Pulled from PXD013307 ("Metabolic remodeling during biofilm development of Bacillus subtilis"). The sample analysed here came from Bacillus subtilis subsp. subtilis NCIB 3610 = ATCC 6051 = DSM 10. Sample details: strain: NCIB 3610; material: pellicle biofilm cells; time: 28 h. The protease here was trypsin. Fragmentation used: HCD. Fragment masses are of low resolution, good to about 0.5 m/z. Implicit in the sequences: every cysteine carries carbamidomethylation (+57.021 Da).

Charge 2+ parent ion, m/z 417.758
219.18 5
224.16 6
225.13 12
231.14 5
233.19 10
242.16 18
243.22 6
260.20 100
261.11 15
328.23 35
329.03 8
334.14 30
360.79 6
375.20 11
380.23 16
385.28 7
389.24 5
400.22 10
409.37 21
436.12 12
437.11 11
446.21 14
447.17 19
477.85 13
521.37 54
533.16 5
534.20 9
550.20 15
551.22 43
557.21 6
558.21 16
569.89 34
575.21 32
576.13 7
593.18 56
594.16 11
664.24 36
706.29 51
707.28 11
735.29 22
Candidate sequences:
* KLFADLK | near certain, 99%
PTMs: none
Elemental formula: C40H67N9O10
Theoretical neutral mass: 833.5011 Da
Share of listed intensity explained: 44%
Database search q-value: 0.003
Protein: ATP-dependent protease PrkA (prkA, P39134)
Location: 574-580
Identified fragments:
224.16  b2-H2O
225.13  b2-NH3
242.16  b2
260.20  y2
375.20  y3
389.24  b3
446.21  y4
557.21  b5-H2O
558.21  b5-NH3
575.21  b5
576.13  b5 isotope
593.18  y5
594.16  y5 isotope
706.29  y6
707.28  y6 isotope